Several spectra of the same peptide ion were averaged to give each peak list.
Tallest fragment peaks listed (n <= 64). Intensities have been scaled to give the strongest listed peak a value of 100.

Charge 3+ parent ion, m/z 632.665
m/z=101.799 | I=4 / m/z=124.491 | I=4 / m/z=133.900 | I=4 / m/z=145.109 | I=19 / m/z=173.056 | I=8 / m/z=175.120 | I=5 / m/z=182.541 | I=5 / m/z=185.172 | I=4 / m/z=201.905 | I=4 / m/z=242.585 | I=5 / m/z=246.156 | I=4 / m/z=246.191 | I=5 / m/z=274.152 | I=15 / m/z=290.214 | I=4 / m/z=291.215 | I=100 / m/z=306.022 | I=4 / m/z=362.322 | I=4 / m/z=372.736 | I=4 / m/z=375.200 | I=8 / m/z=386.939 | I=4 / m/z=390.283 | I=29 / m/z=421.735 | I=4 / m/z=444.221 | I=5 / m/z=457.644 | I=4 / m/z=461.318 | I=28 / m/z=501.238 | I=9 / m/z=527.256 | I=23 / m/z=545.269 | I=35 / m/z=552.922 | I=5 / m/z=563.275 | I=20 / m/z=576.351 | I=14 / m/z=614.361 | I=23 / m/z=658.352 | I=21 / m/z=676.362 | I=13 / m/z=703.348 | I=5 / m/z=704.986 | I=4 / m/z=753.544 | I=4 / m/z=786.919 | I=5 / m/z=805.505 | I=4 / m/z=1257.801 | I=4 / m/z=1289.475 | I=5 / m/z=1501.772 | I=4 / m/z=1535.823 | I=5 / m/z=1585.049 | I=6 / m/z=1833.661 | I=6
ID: (itraq4)-ETSTIVGDGSTQDAVK(itraq4) (secure, 99%)
Mods: an iTRAQ 4-plex tag on the N-terminus and an iTRAQ 4-plex tag on K16; Chemical formula: C73[13C]6H134N20[15N]2O31; Calculated mass: 1894.9727 Da; Intensity explained: 64%; Bond coverage: 8 of 15; Protein match: Chaperonin 60 subunit beta 1, chloroplastic (CPN60B1, P21240); Residues: 382-397; Protein's organism: Arabidopsis thaliana
Ions assigned:
y1: 291.215
y2: 390.283
y3: 461.318
y4: 576.351
b1: 274.152
b2: 375.200
b4: 563.275
b5: 676.362
b3-H2O: 444.221
b4-H2O: 545.269
b5-H2O: 658.352
a1: 246.156
int. GD: 173.056
tag ion: 145.109

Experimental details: Biological source: Arabidopsis thaliana. Fragmented by HCD.